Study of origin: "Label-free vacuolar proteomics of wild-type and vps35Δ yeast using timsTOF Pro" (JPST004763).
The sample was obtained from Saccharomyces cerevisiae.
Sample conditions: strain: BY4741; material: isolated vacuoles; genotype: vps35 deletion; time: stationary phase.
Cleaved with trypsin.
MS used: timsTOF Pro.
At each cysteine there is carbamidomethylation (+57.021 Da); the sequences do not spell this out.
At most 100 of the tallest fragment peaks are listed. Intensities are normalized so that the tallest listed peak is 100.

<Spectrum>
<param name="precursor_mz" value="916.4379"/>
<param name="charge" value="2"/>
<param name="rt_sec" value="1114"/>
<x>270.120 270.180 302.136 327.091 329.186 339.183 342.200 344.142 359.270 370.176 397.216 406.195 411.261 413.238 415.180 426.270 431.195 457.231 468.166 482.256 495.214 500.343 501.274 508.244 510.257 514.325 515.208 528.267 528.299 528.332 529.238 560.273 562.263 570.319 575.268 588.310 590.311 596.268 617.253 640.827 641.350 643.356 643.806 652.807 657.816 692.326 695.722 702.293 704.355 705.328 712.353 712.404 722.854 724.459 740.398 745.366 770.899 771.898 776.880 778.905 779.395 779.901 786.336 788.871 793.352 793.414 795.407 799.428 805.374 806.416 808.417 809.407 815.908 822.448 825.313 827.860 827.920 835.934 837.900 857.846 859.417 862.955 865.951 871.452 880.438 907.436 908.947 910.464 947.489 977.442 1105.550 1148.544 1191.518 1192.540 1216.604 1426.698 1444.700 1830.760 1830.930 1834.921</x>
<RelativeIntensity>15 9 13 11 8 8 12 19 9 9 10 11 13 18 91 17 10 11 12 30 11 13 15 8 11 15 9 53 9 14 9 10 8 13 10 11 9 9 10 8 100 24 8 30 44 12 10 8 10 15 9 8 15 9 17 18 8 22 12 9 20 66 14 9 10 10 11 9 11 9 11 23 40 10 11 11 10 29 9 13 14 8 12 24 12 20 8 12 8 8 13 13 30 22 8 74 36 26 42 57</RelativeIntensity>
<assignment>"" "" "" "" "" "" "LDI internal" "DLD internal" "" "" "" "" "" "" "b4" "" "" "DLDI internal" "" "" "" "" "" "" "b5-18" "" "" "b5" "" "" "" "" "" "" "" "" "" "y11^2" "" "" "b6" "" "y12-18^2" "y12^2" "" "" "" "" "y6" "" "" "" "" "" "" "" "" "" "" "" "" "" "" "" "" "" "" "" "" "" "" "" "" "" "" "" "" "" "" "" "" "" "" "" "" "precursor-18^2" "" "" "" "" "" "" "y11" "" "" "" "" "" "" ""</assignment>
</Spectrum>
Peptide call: ADLDILPAGDM(+15.99)TEIGER
Confidence in the match: 90%
Error: -3.1 ppm
Cleavages seen: 4 of 16
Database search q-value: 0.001
Source protein: Oligomycin resistance ATP-dependent permease YOR1 (YOR1, P53049)
Organism: Saccharomyces cerevisiae
Measured neutral mass: 1830.861 Da
Order taken from the database: A1-D4, P7-M11, T12-R17